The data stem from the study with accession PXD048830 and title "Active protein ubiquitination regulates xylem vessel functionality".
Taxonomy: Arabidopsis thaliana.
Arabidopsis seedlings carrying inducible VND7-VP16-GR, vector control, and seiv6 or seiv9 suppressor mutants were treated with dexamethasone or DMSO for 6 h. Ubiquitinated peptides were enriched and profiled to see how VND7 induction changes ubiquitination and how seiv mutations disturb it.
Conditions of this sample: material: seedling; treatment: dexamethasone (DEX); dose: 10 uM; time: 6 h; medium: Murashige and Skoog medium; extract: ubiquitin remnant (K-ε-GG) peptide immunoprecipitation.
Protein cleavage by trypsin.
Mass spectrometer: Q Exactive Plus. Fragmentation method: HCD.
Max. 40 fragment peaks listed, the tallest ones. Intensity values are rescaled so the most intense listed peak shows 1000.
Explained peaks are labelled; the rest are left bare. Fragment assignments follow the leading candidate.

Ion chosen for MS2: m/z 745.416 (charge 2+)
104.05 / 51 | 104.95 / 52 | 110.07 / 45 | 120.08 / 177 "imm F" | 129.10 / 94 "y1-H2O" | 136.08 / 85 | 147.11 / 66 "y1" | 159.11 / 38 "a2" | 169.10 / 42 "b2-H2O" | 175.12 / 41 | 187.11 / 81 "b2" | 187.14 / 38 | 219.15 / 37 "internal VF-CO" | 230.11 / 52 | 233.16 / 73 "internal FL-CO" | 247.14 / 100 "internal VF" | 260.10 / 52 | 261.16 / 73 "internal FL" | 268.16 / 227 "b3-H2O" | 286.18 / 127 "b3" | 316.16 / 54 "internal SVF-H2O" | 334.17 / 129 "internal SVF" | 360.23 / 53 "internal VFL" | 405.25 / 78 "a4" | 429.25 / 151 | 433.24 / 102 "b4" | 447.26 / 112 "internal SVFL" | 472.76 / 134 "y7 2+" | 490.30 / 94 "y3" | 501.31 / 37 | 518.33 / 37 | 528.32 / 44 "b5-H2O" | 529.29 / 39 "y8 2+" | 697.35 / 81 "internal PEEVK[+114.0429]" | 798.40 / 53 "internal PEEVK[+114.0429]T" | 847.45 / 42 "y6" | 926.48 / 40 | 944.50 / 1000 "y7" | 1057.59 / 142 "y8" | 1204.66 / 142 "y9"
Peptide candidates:
1) VSVFLPEEVK[+114.0429]TK [98%]
Modifications: a diglycine remnant of ubiquitin on K10
Chemical formula: C68H112N16O21
Calculated mass: 1488.8188 Da
Bonds covered: 7 of 11
Observed mass: 1488.817 Da
Order taken from the database: V1-S2, E7-V9, K10-T11